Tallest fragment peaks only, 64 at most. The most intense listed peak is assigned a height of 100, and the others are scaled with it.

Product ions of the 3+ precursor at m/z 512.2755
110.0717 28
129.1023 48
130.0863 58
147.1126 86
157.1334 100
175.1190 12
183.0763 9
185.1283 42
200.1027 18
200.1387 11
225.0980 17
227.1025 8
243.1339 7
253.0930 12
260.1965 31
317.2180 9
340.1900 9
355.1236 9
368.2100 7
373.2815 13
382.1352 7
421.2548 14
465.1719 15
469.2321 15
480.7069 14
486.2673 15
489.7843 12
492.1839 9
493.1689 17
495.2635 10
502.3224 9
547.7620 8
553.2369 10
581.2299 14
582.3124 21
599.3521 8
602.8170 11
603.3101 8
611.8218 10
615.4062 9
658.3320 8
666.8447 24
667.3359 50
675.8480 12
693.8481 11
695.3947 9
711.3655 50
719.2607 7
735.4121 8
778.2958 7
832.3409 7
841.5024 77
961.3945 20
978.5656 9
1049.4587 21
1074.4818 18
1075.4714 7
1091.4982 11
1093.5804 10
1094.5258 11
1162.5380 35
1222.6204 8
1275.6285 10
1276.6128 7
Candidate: LAQEDHPELELIK
Confidence: secure
PTMs: none | Formula: C68H111N17O23 | Precursor error: +0.5 ppm | Intensity explained: 73% | Backbone bonds with an ion: 11 of 12 | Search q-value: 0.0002 | Taxon: Xenopus laevis | Stretches of unproven order: P7-E8
Peak labels: 110.0717 is imm H; 129.1023 is y(1)-18; 130.0863 is y(1)-17; 147.1126 is y(1); 157.1334 is a(2); 185.1283 is b(2); 200.1027 is internal-AQ; 225.0980 is internal-DH-28; 227.1025 is internal-PE; 243.1339 is internal-EL; 253.0930 is internal-DH; 260.1965 is y(2); 373.2815 is y(3); 382.1352 is internal-EDH; 421.2548 is y(7)^2; 469.2321 is internal-PELE; 489.7843 is y(8)^2; 502.3224 is y(4); 582.3124 is internal-PELEL; 602.8170 is y(10)-18^2; 603.3101 is y(10)-17^2; 611.8218 is y(10)^2; 615.4062 is y(5); 666.8447 is y(11)-18^2; 667.3359 is y(11)-17^2; 675.8480 is y(11)^2; 695.3947 is internal-PELELI; 711.3655 is y(12)^2; 841.5024 is y(7); 978.5656 is y(8); 1093.5804 is y(9); 1162.5380 is b(10); 1222.6204 is y(10); 1275.6285 is b(11)
Likely interfering peptide: KAGTQIENIDEDFRDGLK (4+, m/z 513.01): 200.1387 is b(2); 317.2180 is y(3); 486.2673 is b(5); 599.3521 is b(6); 735.4121 is y(6)

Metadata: Sample species: Xenopus laevis. The protease used was trypsin. Instrument = Q Exactive Plus.